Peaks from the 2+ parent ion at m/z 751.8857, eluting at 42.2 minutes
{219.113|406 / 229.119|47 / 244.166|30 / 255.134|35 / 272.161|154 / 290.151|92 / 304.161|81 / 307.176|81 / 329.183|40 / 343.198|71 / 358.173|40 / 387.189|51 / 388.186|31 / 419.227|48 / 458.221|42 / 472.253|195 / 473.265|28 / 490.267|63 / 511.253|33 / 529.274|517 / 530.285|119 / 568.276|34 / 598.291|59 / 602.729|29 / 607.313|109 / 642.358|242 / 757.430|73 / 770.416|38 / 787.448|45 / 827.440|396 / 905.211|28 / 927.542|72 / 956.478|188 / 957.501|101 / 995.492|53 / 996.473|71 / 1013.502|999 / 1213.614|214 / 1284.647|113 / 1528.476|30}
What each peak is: 304.161 is y2 +ER, 472.253 is y4 +PA, 529.274 is y5 +G, 642.358 is y6 +L, 770.416 is y7 +Q, 827.440 is y8 +G, 956.478 is y9 +E, 1013.502 is y10 +G, 1213.614 is y11 +K[+72.0211], 607.313 is y11++, 1284.647 is y12 +A, 219.113 is b2 +FA, 290.151 is b3 +A, 490.267 is b4 +K[+72.0211], 358.173 is y3-NH3, 995.492 is y10-H2O, 996.473 is y10-NH3, 244.166 is AK[+72.0211]-CO internal, 272.161 is AK[+72.0211] internal, 329.183 is AK[+72.0211]G internal, 343.198 is AAK[+72.0211] internal, 387.189 is K[+72.0211]GE internal
Proposed peptide: FAAK[+72.0211]GEGQLGPAER 75%
Neutral mass: 1501.757 Da

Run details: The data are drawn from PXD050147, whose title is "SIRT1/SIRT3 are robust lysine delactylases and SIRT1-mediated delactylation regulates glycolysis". Sample origin: Homo sapiens. The sample: strain: HepG2; material: cells; health: hepatoblastoma; genotype: SIRT1 knockout; extract: lysine lactylation peptide enrichment (pan anti-Kla). Digested with trypsin. Data were collected with HCD fragmentation on Q Exactive HF.